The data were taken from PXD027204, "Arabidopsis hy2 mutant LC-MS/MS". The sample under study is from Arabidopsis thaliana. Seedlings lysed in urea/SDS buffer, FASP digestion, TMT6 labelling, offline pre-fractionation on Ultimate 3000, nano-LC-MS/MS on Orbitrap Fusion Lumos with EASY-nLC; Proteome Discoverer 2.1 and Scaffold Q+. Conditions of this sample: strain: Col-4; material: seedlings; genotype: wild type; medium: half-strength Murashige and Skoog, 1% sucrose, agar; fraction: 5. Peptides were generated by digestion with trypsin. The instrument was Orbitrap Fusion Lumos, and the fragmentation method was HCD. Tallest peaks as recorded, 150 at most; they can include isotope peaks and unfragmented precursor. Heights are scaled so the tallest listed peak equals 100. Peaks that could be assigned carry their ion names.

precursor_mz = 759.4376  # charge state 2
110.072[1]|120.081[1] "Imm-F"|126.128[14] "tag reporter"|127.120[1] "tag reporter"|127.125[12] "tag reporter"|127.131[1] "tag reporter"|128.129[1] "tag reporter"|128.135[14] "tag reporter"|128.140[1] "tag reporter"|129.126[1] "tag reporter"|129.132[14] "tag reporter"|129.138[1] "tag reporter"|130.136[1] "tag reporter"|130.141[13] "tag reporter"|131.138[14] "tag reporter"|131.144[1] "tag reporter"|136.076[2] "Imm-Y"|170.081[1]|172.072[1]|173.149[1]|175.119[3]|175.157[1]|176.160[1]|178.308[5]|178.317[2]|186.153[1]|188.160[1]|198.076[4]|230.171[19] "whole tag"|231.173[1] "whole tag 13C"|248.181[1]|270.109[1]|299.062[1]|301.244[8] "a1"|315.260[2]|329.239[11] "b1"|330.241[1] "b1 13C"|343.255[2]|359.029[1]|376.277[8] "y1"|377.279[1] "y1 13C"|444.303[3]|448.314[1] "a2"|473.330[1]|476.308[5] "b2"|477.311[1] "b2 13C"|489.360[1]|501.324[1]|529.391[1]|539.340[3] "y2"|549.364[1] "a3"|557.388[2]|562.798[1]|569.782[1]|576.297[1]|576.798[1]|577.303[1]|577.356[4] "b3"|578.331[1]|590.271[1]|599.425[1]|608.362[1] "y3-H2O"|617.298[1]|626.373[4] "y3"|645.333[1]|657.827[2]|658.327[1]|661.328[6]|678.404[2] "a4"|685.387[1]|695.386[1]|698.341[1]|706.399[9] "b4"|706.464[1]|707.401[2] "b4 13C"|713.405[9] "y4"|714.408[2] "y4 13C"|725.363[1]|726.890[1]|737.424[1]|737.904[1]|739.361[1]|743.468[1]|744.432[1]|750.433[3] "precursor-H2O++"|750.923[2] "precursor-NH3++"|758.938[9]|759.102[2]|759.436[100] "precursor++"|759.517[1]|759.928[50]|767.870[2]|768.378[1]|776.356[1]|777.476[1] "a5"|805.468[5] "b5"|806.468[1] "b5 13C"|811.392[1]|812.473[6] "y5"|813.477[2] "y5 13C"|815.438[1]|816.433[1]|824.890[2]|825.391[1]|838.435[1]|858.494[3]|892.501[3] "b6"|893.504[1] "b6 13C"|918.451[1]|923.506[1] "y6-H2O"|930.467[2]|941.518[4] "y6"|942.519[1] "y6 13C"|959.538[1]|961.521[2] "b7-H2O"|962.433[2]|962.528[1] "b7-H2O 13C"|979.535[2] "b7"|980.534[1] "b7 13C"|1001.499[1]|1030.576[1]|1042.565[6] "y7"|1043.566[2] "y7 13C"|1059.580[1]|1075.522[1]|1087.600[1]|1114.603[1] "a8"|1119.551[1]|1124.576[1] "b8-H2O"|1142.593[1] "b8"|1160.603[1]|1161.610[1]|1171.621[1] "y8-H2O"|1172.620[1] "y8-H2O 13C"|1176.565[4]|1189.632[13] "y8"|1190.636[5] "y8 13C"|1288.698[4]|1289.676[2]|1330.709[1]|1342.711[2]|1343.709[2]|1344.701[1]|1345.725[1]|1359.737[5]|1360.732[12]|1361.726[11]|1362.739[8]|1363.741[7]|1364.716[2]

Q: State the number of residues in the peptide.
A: 9 residues.

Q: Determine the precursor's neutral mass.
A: Neutral mass: 1516.861 Da; formula: (m/z − 1.00728) × 2.

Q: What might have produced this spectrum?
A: (+229.16)-VFTEVSSYK(+229.16), confident
Probably co-isolated: (+229.16)-LTIWDTAGQER (2+, m/z 759.91): 175.119 (y1), 444.303 (b2), 557.388 (b3), 661.328 (y6), 743.468 (b4), 776.356 (y7), 858.494 (b5), 959.538 (b6), 962.433 (y8), 1030.576 (b7), 1075.522 (y9), 1087.600 (b8), 1176.565 (y10), 1344.701 (b10)